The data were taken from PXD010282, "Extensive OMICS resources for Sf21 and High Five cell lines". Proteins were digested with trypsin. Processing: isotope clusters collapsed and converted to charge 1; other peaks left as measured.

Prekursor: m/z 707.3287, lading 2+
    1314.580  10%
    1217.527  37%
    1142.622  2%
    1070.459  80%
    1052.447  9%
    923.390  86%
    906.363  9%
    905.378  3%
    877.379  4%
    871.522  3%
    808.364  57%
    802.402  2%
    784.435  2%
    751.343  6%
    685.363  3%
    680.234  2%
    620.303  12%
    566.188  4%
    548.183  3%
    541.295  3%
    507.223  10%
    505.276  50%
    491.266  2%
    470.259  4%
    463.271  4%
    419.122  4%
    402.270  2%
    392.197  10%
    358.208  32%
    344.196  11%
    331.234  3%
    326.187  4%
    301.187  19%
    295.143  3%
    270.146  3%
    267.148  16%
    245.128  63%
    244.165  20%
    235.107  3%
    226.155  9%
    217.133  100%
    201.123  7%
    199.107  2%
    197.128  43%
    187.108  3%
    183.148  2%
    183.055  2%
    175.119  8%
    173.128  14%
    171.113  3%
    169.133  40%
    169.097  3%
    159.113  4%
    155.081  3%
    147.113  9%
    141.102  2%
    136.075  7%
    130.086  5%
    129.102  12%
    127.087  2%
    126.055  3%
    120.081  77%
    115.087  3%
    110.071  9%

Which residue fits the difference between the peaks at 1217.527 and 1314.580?
A difference of 97.053 is observed; it matches proline (P), residue mass 97.053.

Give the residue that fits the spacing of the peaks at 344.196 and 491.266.
The gap amounts to 147.070; the matching residue is phenylalanine (F) at residue mass 147.068.

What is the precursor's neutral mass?
1412.643 Da [(m/z − 1.00728) × 2].

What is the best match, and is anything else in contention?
{"VPFFN(+0.98)GMDFGGPK": 0.99}

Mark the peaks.
y1 147.113; y2 244.165; y3 301.187; y4 358.208; y5 505.276; y6 620.303; y7 751.343; y8 808.364; y9 923.390; y10 1070.459; y11 1217.527; y12 1314.580; b2 197.128; b3 344.196; b4 491.266; y1-H2O 129.102; y1-NH3 130.086; y2-H2O 226.155; y9-H2O 905.378; y9-NH3 906.363; y10-H2O 1052.447; b3-H2O 326.187; a2 169.133; a4 463.271; internal GP-CO 127.087; internal GP 155.081; internal PF-CO 217.133; internal PF 245.128; internal FF-CO 267.148; internal FF 295.143; internal PFF 392.197; internal N(+0.98)GMD 419.122; internal PFFN(+0.98) 507.223; imm(F) 120.081